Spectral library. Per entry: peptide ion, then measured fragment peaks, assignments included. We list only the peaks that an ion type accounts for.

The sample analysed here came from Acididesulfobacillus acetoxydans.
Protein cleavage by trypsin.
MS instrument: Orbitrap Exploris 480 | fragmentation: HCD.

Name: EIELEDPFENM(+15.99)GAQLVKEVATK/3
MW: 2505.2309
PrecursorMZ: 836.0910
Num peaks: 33
102.056 21 a1
215.140 84 a2
225.125 29 b2-H2O
243.135 44 b2
248.162 11 y2
319.199 15 y3
354.168 39 b3-H2O
358.164 8 internal LED
372.178 33 b3
374.172 6 internal PFE
418.269 8 y4
467.253 10 b4-H2O
547.312 8 y5
675.407 14 y6
702.883 10 y13 2+
767.405 10 y14 2+
774.479 7 y7
840.940 9 y15 2+
857.468 24 y16-CH4SO 2+
880.960 13 y16-NH3 2+
889.468 100 y16 2+
914.982 12 y17-CH4SO 2+
946.981 40 y17 2+
979.504 7 y18-CH4SO 2+
1002.496 8 y18-H2O 2+
1002.993 11 y18-NH3 2+
1011.505 27 y18 2+
1068.052 18 y19 2+
1124.059 9 y20-NH3 2+
1132.573 15 y20 2+
1133.067 23 y20 2+ isotope
1143.678 11 y11
1404.769 7 y13
Confidence in the match: near certain, 99%